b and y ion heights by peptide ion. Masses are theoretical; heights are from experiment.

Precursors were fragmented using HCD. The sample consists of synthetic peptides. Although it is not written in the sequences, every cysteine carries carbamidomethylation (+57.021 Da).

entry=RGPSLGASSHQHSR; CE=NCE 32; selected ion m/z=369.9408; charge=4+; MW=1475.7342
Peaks
#1 [175.119, 0.120] <y1>
#2 [214.130, 0.240] <b2>
#3 [262.151, 0.160] <y2>
#4 [311.183, 0.030] <b3>
#5 [332.667, 0.320] <y5^2>
#6 [376.183, 0.190] <y6^2>
#7 [398.215, 1.000] <b4>
#8 [399.210, 0.460] <y3>
#9 [419.699, 0.370] <y7^2>
#10 [455.218, 0.090] <y8^2>
#11 [483.729, 0.330] <y9^2>
#12 [511.299, 0.040] <b5>
#13 [527.268, 0.470] <y4>
#14 [568.320, 0.090] <b6>
#15 [664.327, 0.170] <y5>
#16 [751.359, 0.090] <y6>
#17 [838.391, 0.080] <y7>

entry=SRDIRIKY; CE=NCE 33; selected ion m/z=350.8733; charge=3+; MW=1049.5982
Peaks
#1 [182.081, 0.310] <y1>
#2 [244.140, 0.070] <b2>
#3 [310.176, 0.050] <y2>
#4 [314.680, 0.450] <b5^2>
#5 [346.726, 0.110] <y5^2>
#6 [359.167, 1.000] <b3>
#7 [371.222, 0.080] <b6^2>
#8 [435.269, 0.150] <b7^2>
#9 [472.251, 0.090] <b4>
#10 [579.361, 0.070] <y4>
#11 [692.445, 0.010] <y5>

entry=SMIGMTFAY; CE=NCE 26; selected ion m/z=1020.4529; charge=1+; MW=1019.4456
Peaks
#1 [182.081, 0.058] <y1>
#2 [219.080, 0.261] <b2>
#3 [253.118, 0.304] <y2>
#4 [332.164, 0.232] <b3>
#5 [389.185, 0.681] <b4>
#6 [400.187, 0.246] <y3>
#7 [501.234, 0.551] <y4>
#8 [520.226, 0.638] <b5>
#9 [621.273, 1.000] <b6>
#10 [632.275, 0.159] <y5>
#11 [689.296, 0.290] <y6>
#12 [768.342, 0.652] <b7>
#13 [802.380, 0.551] <y7>
#14 [839.379, 0.898] <b8>

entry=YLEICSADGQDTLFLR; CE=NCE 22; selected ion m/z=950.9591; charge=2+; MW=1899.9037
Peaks
#1 [175.119, 0.250] <y1>
#2 [277.155, 0.417] <b2>
#3 [288.203, 0.250] <y2>
#4 [406.197, 1.000] <b3>
#5 [435.271, 0.458] <y3>
#6 [519.281, 0.417] <b4>
#7 [548.355, 0.125] <y4>
#8 [649.403, 0.167] <y5>
#9 [679.312, 0.208] <b5>
#10 [691.822, 0.125] <y12^2>
#11 [748.364, 0.250] <y13^2>
#12 [764.430, 0.208] <y6>
#13 [766.344, 0.083] <b6>
#14 [812.885, 0.250] <y14^2>
#15 [837.381, 0.125] <b7>
#16 [892.489, 0.083] <y7>
#17 [949.510, 0.458] <y8>
#18 [952.408, 0.208] <b8>
#19 [1064.537, 0.458] <y9>
#20 [1135.574, 0.292] <y10>
#21 [1137.488, 0.083] <b10>
#22 [1222.606, 0.542] <y11>
#23 [1382.637, 0.750] <y12>
#24 [1466.647, 0.083] <b13>
#25 [1495.721, 0.250] <y13>
#26 [1624.764, 0.083] <y14>